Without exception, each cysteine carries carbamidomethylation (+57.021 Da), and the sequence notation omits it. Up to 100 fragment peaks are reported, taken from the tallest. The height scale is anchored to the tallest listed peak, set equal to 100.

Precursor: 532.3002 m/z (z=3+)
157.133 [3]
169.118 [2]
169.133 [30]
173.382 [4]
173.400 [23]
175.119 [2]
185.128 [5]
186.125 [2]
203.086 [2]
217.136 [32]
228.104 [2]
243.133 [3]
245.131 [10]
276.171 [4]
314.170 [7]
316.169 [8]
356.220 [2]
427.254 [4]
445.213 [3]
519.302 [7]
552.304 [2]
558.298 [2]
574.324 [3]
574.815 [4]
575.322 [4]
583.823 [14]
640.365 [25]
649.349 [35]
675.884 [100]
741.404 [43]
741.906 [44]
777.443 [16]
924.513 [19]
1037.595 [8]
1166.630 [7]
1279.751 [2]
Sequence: LMALELFKPFVMR, probability 99%
Chemical formula: C76H123N17O16S2
Theoretical neutral mass: 1593.8775 Da
Matched intensity: 86%
Bond coverage: 9 of 12
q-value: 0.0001
Protein: DNA-directed RNA polymerase subunit beta' (rpoC, A0A0D8FX28)
Location: 465-477
Species: Ferrimicrobium acidiphilum
Precursor neutral mass: 1593.879 Da
Identified fragments:
m/z 675.884: y11^2
m/z 741.906: y12^2 isotope
m/z 741.404: y12^2
m/z 649.349: y5
m/z 217.136: a2
m/z 640.365: y10^2
m/z 924.513: y7
m/z 777.443: y6
m/z 583.823: y9^2
m/z 245.131: b2
m/z 1037.595: y8
m/z 316.169: b3
m/z 1166.630: y9
m/z 314.170: internal ALE
m/z 519.302: y8^2
m/z 185.128: internal AL
m/z 427.254: internal ALEL
m/z 575.322: y9-18^2 isotope
m/z 574.815: y9-18^2
m/z 276.171: internal FK
m/z 243.133: internal LE
m/z 445.213: internal MALE
m/z 157.133: internal AL-28
m/z 175.119: y1
m/z 558.298: b5
m/z 203.086: internal MA
m/z 356.220: internal LEL

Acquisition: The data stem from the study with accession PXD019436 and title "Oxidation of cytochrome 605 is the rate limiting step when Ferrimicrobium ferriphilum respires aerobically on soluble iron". Sample organism: Ferrimicrobium acidiphilum DSM 19497. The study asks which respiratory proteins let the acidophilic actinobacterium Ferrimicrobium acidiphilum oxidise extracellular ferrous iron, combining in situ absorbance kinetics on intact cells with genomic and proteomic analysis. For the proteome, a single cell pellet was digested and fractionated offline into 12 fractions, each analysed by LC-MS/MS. Proteolysis was carried out with trypsin. Instrument and fragmentation method: Orbitrap Fusion, HCD.